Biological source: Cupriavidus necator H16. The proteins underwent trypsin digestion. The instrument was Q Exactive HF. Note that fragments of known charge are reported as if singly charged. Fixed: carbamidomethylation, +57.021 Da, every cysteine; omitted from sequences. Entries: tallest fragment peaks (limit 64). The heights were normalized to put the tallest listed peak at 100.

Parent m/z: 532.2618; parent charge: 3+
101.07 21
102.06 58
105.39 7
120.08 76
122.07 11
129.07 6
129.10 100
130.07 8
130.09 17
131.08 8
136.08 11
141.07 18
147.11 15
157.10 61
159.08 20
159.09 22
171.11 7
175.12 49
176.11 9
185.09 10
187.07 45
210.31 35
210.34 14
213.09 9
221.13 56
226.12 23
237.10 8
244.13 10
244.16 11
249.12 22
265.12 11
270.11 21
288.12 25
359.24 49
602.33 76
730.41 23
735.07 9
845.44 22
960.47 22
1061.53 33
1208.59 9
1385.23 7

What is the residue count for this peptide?
It contains 15 residues.

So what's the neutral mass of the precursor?
With 1.00728 as the proton mass, (m/z − 1.00728) × 3 = 1593.764 Da.

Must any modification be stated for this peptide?
Modifications to report: none.

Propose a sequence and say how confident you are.
VGETFTDDKGADAIR
How sure: secure

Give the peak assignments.
mz,ion
101.07,int(GA-CO)
102.06,immonium E
120.08,immonium F
129.07,int(GA)
129.10,a2
157.10,b2
159.08,int(GE-CO)
175.12,y1
187.07,int(GE)
221.13,int(TF-CO)
244.13,int(DK)
249.12,int(TF)
270.11,int(GET-H2O)
288.12,int(GET)
359.24,y3
602.33,y6
730.41,y7
845.44,y8
960.47,y9
1061.53,y10
1208.59,y11

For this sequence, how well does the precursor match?
Against the calculated m/z of 532.2618, the error is +0.1 ppm.

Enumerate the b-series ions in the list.
b2.

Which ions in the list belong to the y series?
y1, y3, y6, y7, y8, y9, y10 and y11.